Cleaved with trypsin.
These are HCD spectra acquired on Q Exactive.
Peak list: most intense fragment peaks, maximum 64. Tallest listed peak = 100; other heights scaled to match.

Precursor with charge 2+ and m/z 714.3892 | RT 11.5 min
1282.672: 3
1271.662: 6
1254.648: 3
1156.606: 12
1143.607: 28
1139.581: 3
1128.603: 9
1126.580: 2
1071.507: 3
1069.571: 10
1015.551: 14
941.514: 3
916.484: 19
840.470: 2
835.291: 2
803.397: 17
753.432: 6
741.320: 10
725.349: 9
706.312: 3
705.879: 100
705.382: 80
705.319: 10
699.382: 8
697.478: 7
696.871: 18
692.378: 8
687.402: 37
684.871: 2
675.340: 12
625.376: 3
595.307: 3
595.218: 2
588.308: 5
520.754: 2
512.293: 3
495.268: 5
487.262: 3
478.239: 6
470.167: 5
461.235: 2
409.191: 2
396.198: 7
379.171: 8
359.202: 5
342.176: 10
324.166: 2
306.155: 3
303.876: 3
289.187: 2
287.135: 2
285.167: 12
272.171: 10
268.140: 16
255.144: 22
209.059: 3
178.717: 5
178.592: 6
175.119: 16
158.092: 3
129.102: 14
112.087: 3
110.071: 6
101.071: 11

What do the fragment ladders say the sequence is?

The neutral mass is 1426.764 Da for the 2+ precursor at m/z 714.3892.

Stepping through the y ions from the C-terminus, beginning from water plus a proton (19.018):
y1 175.119: +156.101 = R
y2 272.171: +97.052 = P
y3 359.202: +87.031 = S
y4 487.262: +128.060 = Q
y5 588.308: +101.046 = T
y6 675.340: +87.032 = S
y7 803.397: +128.057 = Q
y8 916.484: +113.087 = L/I
y9 1015.551: +99.067 = V
y10 1143.607: +128.056 = Q
Between the last y ion and the whole peptide (MH+): 284.16 = perhaps Q + R (order unknown)

b series, read from the N-terminus, beginning at a proton (1.007):
b2 285.167: +284.160 = perhaps Q + R (order unknown)
b4 512.293: +227.126 = perhaps A + R, or L/I + N, or Q + V (order unknown)
b5 625.376: +113.083 = L/I
b6 753.432: +128.056 = Q
b7 840.470: +87.038 = S
b8 941.514: +101.044 = T
b9 1069.571: +128.057 = Q
b10 1156.606: +87.035 = S
Subtracting water and the last b ion from MH+: 253.15 = perhaps P + R (order unknown)

These singly charged ions give only part of the sequence: [284.160 Da]QVLQSTQSPR. Read L as L or I.

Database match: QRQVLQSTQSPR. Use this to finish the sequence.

284.160 Da is QR, whose residues add up to 284.160.
Peptide mass: 1426.764 Da (calculated).

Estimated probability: 0.99
Peak annotations: y1 +R = 175.119; y2 +P = 272.171; y3 +S = 359.202; y4 +Q = 487.262; y5 +T = 588.308; y6 +S = 675.340; y7 +Q = 803.397; y8 +L = 916.484; y9 +V = 1015.551; y10 +Q = 1143.607; b2 +QR = 285.167; b4 +QV = 512.293; b5 +L = 625.376; b6 +Q = 753.432; b7 +S = 840.470; b8 +T = 941.514; b9 +Q = 1069.571; b10 +S = 1156.606; y1-NH3 = 158.092; y2-NH3 = 255.144; y3-NH3 = 342.176; y10-NH3 = 1126.580; y11-NH3 = 1282.672; b2-NH3 = 268.140; b3-NH3 = 396.198; b4-NH3 = 495.268; b10-NH3 = 1139.581; a1 = 101.071; a10 = 1128.603; p-H2O²⁺ = 705.382; p-NH3²⁺ = 705.879; immonium R-NH3 = 112.087